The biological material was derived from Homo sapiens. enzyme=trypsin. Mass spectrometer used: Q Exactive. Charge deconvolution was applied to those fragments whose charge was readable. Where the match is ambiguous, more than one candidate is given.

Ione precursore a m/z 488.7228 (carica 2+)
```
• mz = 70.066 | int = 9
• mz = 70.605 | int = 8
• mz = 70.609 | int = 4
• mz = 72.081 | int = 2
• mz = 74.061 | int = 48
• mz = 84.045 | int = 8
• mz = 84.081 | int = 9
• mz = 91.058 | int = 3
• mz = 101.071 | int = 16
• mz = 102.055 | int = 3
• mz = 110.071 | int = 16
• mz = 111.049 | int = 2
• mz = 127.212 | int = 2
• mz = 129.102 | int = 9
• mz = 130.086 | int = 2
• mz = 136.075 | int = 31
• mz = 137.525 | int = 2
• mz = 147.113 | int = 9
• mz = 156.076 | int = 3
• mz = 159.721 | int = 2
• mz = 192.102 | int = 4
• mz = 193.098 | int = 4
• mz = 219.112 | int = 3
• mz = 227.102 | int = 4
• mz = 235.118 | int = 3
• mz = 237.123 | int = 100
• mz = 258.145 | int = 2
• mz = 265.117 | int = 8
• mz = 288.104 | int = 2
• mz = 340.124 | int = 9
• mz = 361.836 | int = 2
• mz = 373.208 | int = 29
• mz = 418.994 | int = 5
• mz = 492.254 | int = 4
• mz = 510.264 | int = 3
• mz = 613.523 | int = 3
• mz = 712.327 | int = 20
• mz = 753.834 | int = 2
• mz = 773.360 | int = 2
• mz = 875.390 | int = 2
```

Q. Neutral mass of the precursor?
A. Taking the proton mass 1.00728 off the m/z and then multiplying by 2 gives 975.431 Da.

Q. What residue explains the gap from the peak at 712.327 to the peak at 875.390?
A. The residue matching the gap of 163.063 is tyrosine (Y), residue mass 163.063.

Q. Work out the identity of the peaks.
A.
70.07 → Imm-P
74.06 → a1
84.05 → Imm-E-H2O
84.08 → Imm-K-NH3
102.06 → Imm-E
110.07 → Imm-H
129.10 → y1-H2O
130.09 → y1-NH3
136.08 → Imm-Y
147.11 → y1
227.10 → int PE
235.12 → int HP
237.12 → a2
258.15 → y2-H2O
265.12 → b2
340.12 → int SDH
373.21 → y3
492.25 → y4-H2O
510.26 → y4
712.33 → y6
875.39 → y7

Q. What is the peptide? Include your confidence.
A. TYSDHPEK
Probability: 99%

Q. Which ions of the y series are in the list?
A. y1, y3, y4, y6 and y7.

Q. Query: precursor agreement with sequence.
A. m/z (calc) = 488.7222; error = +1.3 ppm.

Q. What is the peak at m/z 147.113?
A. Peak m/z 147.113 -> y1: the last residue (K), charge 1+.